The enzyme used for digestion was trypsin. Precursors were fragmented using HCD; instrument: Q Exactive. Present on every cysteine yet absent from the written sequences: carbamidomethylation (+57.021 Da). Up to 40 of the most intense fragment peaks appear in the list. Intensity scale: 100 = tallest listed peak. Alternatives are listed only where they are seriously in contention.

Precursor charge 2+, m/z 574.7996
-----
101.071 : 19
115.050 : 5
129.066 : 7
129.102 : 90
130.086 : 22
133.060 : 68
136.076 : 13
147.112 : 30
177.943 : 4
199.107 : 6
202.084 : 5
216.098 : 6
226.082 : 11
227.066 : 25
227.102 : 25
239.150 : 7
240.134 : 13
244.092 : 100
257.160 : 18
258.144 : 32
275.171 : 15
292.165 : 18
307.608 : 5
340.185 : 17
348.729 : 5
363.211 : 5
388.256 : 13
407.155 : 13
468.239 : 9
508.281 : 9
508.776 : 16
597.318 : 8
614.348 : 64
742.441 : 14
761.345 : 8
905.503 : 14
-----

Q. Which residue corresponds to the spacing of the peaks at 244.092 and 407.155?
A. Difference 163.063, in line with tyrosine (Y) (residue mass 163.063).

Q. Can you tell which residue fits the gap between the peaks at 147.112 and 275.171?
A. The step is 128.059; glutamine (Q) has residue mass 128.059 and matches it.

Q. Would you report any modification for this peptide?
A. No, none to report.

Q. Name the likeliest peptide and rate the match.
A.
  DQYKPEIQK (99%)

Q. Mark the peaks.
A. y1 at 147.11 | y2 at 275.17 | y3 at 388.26 | y5 at 614.35 | y6 at 742.44 | y7 at 905.50 | b2 at 244.09 | b3 at 407.16 | b6 at 761.35 | y1-H2O at 129.10 | y1-NH3 at 130.09 | y2-H2O at 257.16 | y2-NH3 at 258.14 | y5-NH3 at 597.32 | y6-NH3^2+ at 363.21 | y8-H2O^2+ at 508.28 | y8-NH3^2+ at 508.78 | b2-H2O at 226.08 | b2-NH3 at 227.07 | a2 at 216.10 | PE-CO internal at 199.11 | PE internal at 227.10 | YK internal at 292.17 | PEI internal at 340.19 | imm. Q at 101.07 | imm. Y at 136.08

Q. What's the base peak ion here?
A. That's b2 at m/z 244.092, in other words the first 2 residues (DQ), charge 1+.

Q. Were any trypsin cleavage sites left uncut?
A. No missed cleavages.